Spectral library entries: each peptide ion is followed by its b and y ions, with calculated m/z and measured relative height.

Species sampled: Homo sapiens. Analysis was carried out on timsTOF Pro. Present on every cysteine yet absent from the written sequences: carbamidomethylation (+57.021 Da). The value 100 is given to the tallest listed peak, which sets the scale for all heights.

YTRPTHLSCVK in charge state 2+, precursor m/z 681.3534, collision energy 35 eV
406.212[100](y3) 421.219[75](b3)
493.244[99](y4) 606.328[44](y5)
619.320[69](b5) 756.379[68](b6)
869.463[57](b7) 941.487[74](y8)
1215.594[55](b10)

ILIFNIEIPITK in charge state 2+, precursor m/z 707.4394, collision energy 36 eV
227.175[35](b2) 248.160[21](y2)
340.259[49](b3) 361.245[49](y3)
458.297[100](y4) 487.328[6](b4)
571.381[55](y5) 601.371[6](b5)
700.424[70](y6) 714.455[52](b6)
813.508[26](y7) 843.497[28](b7)
927.551[43](y8) 956.582[29](b8)
1074.619[49](y9) 1187.703[15](y10)
1300.787[7](y11)

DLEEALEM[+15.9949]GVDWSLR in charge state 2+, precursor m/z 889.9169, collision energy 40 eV
229.118[41](b2) 358.161[56](b3)
375.235[49](y3) 487.203[65](b4)
558.241[56](b5) 561.314[46](y4)
671.325[74](b6) 676.341[70](y5)
775.410[14](y6) 800.367[20](b7)
832.431[100](y7) 947.403[6](b8)
979.467[66](y8) 1004.424[27](b9)
1103.493[32](b10) 1108.509[57](y9)
1221.593[14](y10) 1292.630[21](y11)
1404.599[6](b12) 1421.673[34](y12)
1550.716[6](y13)

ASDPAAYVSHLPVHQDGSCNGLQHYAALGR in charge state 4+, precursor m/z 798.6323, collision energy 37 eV
274.103[62](b3) 371.156[56](b4)
416.262[39](y4) 458.243[100](y8++)
487.299[42](y5) 513.230[37](b6)
600.318[40](y11++) 650.362[56](y6)
676.294[26](b7) 775.362[8](b8)
787.421[18](y7) 809.873[43](y15++)
873.902[52](y16++) 915.480[66](y8)
942.432[45](y17++) 999.453[10](b10)
1040.493[28](y19++) 1082.479[63](b21++)
1097.035[18](y20++) 1165.564[18](y21++)
1258.614[9](y23++) 1618.739[26](y15)

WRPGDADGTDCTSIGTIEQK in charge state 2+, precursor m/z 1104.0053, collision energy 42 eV
275.171[100](y2) 343.188[76](b2)
404.214[78](y3) 517.298[32](y4)
612.289[83](b5) 618.346[61](y5)
675.367[62](y6) 683.326[14](b6)
798.353[74](b7) 875.483[56](y8)
1071.449[13](b10) 1136.562[29](y10)
1409.658[31](y13) 1419.559[31](b13)
1524.685[44](y14)

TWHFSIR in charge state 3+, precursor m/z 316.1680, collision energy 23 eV
288.203[32](y2) 330.185[36](y5++)
375.235[65](y3) 522.303[100](y4)
659.362[27](y5)

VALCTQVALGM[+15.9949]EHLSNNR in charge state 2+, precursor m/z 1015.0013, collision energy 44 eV
289.162[69](y2) 403.205[77](y3)
444.228[44](b4) 490.237[100](y4)
603.321[41](y5) 673.334[94](b6)
740.380[63](y6) 772.402[13](b7)
843.439[40](b8) 956.523[35](b9)
1016.458[81](y8) 1073.479[60](y9)
1186.563[64](y10) 1356.669[59](y12)

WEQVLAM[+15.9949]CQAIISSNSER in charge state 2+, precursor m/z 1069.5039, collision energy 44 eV
316.129[42](b2) 444.188[84](b3)
505.237[57](y4) 543.256[38](b4)
592.269[93](y5) 656.340[100](b5)
679.301[80](y6) 727.377[99](b6)
792.385[88](y7) 874.413[31](b7)
905.469[14](y8) 976.506[54](y9)
1104.564[41](y10) 1233.539[26](b10)
1264.595[85](y11) 1346.623[32](b11)
1482.667[51](y13)

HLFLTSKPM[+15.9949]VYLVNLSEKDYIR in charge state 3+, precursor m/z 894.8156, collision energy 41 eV
251.150[70](b2) 398.219[62](b3)
451.266[80](y3) 511.303[59](b4)
512.277[39](y8++) 566.293[44](y4)
569.299[43](y9++) 585.821[57](b10++)
612.350[54](b5) 618.833[62](y10++)
667.352[72](b11++) 675.375[38](y11++)
694.388[25](y5) 699.382[12](b6)
723.894[41](b12++) 773.429[71](b13++)
823.431[57](y6) 827.477[52](b7)
830.450[100](b14++) 886.992[64](b15++)
910.463[59](y7) 924.530[59](b8)
928.485[58](y15++) 930.508[67](b16++)
992.532[13](y16++) 995.029[38](b17++)
1086.572[53](y18++) 1137.590[20](y9)
1143.114[53](y19++) 1216.648[24](y20++)
1236.658[11](y10) 1254.664[25](b21++)
1273.190[33](y21++) 1349.742[11](y11)
1512.806[11](y12)